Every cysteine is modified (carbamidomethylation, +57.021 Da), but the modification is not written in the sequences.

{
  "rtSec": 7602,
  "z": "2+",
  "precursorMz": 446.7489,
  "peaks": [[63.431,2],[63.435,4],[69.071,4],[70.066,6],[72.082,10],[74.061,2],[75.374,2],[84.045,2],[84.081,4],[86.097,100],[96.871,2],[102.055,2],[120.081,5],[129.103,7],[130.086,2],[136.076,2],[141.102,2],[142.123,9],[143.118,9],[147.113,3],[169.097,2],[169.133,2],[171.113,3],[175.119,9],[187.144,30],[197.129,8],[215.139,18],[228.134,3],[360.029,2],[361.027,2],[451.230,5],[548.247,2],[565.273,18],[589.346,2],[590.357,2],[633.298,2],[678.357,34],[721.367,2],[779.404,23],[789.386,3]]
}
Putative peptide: ITLNFER
Estimated confidence: high
Competing matches: nothing close
Intensity explained: 75%
Bonds covered: 5 of 6
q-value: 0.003
Observed mass: 891.483 Da
Cleavage: one end was not made by the enzyme
Identified fragments: 175.12 is y1, 451.23 is y3, 565.27 is y4, 678.36 is y5, 779.40 is y6, 215.14 is b2, 548.25 is y4-NH3, 197.13 is b2-H2O, 187.14 is a2, 228.13 is int. LN, 74.06 is immonium T, 84.05 is immonium E-H2O, 86.10 is immonium L/I, 102.06 is immonium E, 120.08 is immonium F

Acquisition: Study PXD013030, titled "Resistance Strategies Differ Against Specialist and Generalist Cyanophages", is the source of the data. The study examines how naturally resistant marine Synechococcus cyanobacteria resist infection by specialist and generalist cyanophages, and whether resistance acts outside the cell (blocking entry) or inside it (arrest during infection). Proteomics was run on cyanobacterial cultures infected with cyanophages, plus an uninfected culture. Sample details: organism: Synechococcus; treatment: cyanophage infection. Digestion enzyme: trypsin. These are HCD spectra acquired on Q Exactive.